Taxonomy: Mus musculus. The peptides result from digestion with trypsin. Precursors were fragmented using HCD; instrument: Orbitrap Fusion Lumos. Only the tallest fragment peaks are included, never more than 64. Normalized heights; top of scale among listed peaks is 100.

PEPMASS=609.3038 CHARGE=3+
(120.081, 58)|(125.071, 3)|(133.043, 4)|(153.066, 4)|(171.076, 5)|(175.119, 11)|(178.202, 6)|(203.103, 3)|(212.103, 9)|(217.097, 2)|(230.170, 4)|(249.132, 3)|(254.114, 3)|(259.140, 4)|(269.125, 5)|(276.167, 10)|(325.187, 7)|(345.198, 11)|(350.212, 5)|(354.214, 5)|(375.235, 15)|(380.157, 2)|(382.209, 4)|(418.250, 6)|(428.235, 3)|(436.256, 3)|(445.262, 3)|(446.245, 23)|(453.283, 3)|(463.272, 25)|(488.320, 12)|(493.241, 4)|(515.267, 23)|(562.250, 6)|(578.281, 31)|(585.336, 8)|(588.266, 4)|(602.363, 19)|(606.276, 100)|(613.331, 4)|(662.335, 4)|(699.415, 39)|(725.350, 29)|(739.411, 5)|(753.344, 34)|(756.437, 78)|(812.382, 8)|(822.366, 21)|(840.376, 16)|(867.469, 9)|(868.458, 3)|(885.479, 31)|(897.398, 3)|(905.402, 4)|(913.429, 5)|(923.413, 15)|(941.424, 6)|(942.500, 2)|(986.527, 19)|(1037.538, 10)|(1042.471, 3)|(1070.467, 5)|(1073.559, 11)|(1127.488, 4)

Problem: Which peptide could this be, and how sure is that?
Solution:
  (+229.16)-DTC(+57.02)FSTEGPNLVTR [99%]

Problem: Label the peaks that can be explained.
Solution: 120.081 [imm(F)] | 133.043 [imm(C(cam))] | 175.119 [y1] | 212.103 [PN internal] | 230.170 [tag ion] | 259.140 [y2-NH3] | 269.125 [GPN internal] | 276.167 [y2] | 325.187 [PNL internal] | 345.198 [b1] | 350.212 [y6++] | 375.235 [y3] | 382.209 [GPNL internal] | 418.250 [a2] | 428.235 [b2-H2O] | 446.245 [b2] | 488.320 [y4] | 578.281 [a3] | 585.336 [y5-NH3] | 588.266 [b3-H2O] | 602.363 [y5] | 606.276 [b3] | 699.415 [y6] | 725.350 [a4] | 739.411 [y7-NH3] | 753.344 [b4] | 756.437 [y7] | 812.382 [a5] | 822.366 [b5-H2O] | 840.376 [b5] | 867.469 [y8-H2O] | 868.458 [y8-NH3] | 885.479 [y8] | 913.429 [a6] | 923.413 [b6-H2O] | 941.424 [b6] | 986.527 [y9] | 1042.471 [a7] | 1070.467 [b7] | 1073.559 [y10] | 1127.488 [b8]

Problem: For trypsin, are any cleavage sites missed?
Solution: There are none.

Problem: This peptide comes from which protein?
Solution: Albumin (Alb, P07724), residues 589 to 602.